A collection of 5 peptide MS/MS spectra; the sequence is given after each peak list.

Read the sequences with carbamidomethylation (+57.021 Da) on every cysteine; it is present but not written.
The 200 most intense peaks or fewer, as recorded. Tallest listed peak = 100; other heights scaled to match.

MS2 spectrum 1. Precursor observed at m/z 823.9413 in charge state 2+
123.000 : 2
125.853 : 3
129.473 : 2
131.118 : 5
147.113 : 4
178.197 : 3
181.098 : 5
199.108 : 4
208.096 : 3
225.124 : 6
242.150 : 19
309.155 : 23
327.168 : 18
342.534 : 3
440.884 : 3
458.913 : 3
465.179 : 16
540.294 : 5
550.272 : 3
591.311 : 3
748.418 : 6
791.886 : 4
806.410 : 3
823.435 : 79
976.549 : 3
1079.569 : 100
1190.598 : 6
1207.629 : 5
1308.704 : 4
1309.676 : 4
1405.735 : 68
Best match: IQPTQPSFSQSVSLK
Match probability: 90%
Peaks accounted for:
- y1, 147.11
- y7, 748.42
- y10, 1079.57
- y10++, 540.29
- y11, 1207.63
- y12, 1308.70
- y13, 1405.74
- b2, 242.15
- y11-NH3, 1190.60
- b2-NH3, 225.12
- internal PT-H2O, 181.10
- internal PT, 199.11
- internal QPT-H2O, 309.16
- internal QPT, 327.17

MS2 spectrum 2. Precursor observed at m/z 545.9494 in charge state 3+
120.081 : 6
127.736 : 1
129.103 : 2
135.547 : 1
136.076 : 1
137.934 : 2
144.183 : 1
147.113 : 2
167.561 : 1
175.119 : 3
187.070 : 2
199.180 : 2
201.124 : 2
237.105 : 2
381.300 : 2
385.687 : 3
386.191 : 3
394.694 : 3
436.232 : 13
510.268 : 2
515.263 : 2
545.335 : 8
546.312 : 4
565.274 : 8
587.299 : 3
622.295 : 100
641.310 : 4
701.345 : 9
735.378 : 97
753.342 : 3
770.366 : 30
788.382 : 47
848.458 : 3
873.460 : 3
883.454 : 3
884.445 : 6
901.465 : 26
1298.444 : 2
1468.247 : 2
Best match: KTVEENSILGEFNR
Match probability: 99%
Peaks accounted for:
- y1, 175.12
- y3, 436.23
- y4, 565.27
- y5, 622.30
- y6, 735.38
- y7, 848.46
- b5, 587.30
- b6, 701.35
- b7, 788.38
- b7++, 394.69
- b8, 901.47
- b7-H2O, 770.37
- b7-H2O++, 385.69
- b8-H2O, 883.45
- b8-NH3, 884.45
- internal GE, 187.07
- internal TV, 201.12
- immonium F, 120.08

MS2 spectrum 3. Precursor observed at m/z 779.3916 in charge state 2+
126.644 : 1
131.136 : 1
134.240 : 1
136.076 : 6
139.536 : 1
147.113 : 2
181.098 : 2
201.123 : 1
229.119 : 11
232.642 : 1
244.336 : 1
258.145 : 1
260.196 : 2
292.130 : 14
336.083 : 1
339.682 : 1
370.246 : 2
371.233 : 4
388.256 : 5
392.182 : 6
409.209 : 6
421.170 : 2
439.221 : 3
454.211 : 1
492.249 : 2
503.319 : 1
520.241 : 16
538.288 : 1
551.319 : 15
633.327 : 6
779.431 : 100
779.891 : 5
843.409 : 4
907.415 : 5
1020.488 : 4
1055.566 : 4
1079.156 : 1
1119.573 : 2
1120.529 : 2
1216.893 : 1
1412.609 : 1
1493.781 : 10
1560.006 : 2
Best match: RFQVM[Oxidation]NDIVYEK
Match probability: 90%
Peaks accounted for:
- y1, 147.11
- y3, 439.22
- y4, 538.29
- b7, 907.42
- b7++, 454.21
- b8, 1020.49
- b9, 1119.57
- y2-H2O, 258.15
- b7-CH4SO, 843.41
- b9-CH4SO, 1055.57
- immonium Y, 136.08

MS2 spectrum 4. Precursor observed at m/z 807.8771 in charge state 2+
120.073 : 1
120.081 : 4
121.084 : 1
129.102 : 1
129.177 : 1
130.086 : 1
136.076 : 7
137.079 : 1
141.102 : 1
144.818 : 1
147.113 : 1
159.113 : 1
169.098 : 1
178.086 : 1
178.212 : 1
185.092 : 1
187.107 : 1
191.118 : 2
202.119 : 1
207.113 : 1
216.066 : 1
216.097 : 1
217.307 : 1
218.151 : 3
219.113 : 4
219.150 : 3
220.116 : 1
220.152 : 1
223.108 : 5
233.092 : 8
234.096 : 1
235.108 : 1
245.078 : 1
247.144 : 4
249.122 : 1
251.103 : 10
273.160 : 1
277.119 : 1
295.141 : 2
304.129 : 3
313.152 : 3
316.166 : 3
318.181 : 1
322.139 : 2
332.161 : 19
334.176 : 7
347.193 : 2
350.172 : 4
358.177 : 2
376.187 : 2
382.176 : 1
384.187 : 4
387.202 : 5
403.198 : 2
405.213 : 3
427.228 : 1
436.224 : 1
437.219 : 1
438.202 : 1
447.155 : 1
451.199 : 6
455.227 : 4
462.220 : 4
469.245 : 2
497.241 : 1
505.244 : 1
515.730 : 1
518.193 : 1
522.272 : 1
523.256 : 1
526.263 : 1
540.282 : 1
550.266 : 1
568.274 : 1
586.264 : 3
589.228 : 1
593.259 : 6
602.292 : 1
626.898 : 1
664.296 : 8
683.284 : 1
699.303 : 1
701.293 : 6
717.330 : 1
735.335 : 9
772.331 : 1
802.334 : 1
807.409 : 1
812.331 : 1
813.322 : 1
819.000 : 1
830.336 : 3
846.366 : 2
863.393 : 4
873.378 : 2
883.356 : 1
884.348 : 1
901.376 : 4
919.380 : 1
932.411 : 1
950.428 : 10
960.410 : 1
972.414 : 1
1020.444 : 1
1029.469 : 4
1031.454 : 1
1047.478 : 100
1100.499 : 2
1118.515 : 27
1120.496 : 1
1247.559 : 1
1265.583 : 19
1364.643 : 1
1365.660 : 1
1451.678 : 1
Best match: YSVFAPSQAAMDEAK
Match probability: 99%
Peaks accounted for:
- y1, 147.11
- y2, 218.15
- y3, 347.19
- y4, 462.22
- y5, 593.26
- y6, 664.30
- y7, 735.34
- y8, 863.39
- y9, 950.43
- y10, 1047.48
- y11, 1118.52
- y12, 1265.58
- y13, 1364.64
- y14, 1451.68
- b2, 251.10
- b3, 350.17
- b4, 497.24
- b5, 568.27
- y1-H2O, 129.10
- y1-NH3, 130.09
- y7-H2O, 717.33
- y8-NH3, 846.37
- y9-H2O, 932.41
- y10-H2O, 1029.47
- y10-NH3++, 515.73
- y11-H2O, 1100.50
- b2-H2O, 233.09
- b3-H2O, 332.16
- b5-H2O, 550.27
- a2, 223.11
- a4, 469.25
- a5, 540.28
- internal AP-CO, 141.10
- internal SV-CO, 159.11
- internal AP, 169.10
- internal PS, 185.09
- internal SV, 187.11
- internal FA-CO, 191.12
- internal SQ, 216.10
- internal FA, 219.11
- internal VF-CO, 219.15
- internal DE, 245.08
- internal VF, 247.14
- internal PSQ-H2O, 295.14
- internal PSQ, 313.15
- internal FAP, 316.17
- internal VFA, 318.18
- internal SVF, 334.18
- internal APSQ, 384.19
- internal FAPS, 403.20
- internal SVFA, 405.21
- internal AMDE, 447.16
- internal PSQAA, 455.23
- internal PSQAAM, 586.26
- immonium F, 120.08
- immonium Y, 136.08
- immonium F 13C, 121.08
- immonium Y 13C, 137.08
- internal FA 13C, 220.12
- internal VF-CO 13C, 220.15
- b2-H2O 13C, 234.10

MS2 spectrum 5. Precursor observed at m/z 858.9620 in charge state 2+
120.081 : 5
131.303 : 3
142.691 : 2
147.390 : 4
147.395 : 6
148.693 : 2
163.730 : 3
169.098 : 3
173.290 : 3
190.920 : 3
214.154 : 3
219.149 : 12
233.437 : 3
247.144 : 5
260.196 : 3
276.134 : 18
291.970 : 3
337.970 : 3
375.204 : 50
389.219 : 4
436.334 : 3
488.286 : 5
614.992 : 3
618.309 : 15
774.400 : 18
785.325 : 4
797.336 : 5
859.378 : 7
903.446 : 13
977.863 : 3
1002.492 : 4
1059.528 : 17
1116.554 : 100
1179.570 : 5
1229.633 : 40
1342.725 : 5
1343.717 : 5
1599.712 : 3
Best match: VFQLLGGVEGVNDELK
Match probability: 99%
Peaks accounted for:
- y2, 260.20
- y5, 618.31
- y7, 774.40
- y8, 903.45
- y9, 1002.49
- y10, 1059.53
- y11, 1116.55
- y12, 1229.63
- y13, 1342.73
- b2, 247.14
- b3, 375.20
- b4, 488.29
- a2, 219.15
- internal FQ, 276.13
- internal FQL, 389.22
- immonium F, 120.08

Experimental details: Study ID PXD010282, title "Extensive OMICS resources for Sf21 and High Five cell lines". Organisms in this study: Spodoptera frugiperda and Trichoplusia ni. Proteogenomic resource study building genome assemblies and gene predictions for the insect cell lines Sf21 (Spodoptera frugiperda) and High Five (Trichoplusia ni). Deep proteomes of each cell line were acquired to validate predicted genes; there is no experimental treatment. Proteins were digested with trypsin. The peak lists were processed by MaxQuant, which moves fragments of known charge to their 1+ m/z.